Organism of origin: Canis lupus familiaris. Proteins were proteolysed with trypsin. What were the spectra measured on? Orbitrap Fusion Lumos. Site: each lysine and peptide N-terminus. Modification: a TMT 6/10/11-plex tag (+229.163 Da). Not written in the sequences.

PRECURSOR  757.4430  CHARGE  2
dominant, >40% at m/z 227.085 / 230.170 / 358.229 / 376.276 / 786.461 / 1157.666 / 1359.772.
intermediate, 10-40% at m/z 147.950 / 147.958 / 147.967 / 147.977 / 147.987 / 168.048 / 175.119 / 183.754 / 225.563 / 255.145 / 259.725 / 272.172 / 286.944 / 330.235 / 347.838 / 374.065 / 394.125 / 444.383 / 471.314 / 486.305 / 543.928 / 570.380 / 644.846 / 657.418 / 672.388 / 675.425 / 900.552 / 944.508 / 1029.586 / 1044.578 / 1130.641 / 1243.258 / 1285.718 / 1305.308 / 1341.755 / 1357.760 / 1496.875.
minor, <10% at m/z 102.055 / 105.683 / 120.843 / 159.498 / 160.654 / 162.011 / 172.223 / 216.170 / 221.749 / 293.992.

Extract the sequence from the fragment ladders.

The precursor appears at m/z 757.4430 with charge 2+; its neutral mass is 1512.871 Da.

We read the y series from the C-terminus, starting from water plus a proton (19.018):
y1 175.119: +156.101 = R
y2 272.172: +97.053 = P
y4 486.305: +214.133 = a mass that would fit L/I + T
y? 944.508: +458.203 = a stretch that the mass alone does not identify
End of the y ladder to MH+: 569.37 = a stretch that the mass alone does not identify

b series, N-terminal end first, starting from the mass of a proton (1.007):
b1 358.229: +357.222 = Q with the terminal +229.16
b2 471.314: +113.085 = L/I
b3 570.380: +99.066 = V
b4 657.418: +87.038 = S
b5 786.461: +129.043 = E

Between the cleavages of b 786.461 and y 486.305, by the precursor mass: 242.12 = a mass that would fit E + L/I, or N + Q

Partial sequence: QLVSE[242.12][214.133]PR. Read L as L or I.

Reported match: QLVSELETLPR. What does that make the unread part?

242.12: LE, 242.127 by calculation
214.133: TL, 214.132 by calculation
Whole peptide: calculated 1512.871 Da, measured 1512.871.

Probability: 99%
Peaks accounted for: 102.055: imm(E) | 175.119: y1 | 230.170: whole tag | 255.145: y2-NH3 | 272.172: y2 | 330.235: a1 | 358.229: b1 | 471.314: b2 | 486.305: y4 | 570.380: b3 | 657.418: b4 | 786.461: b5 | 944.508: y8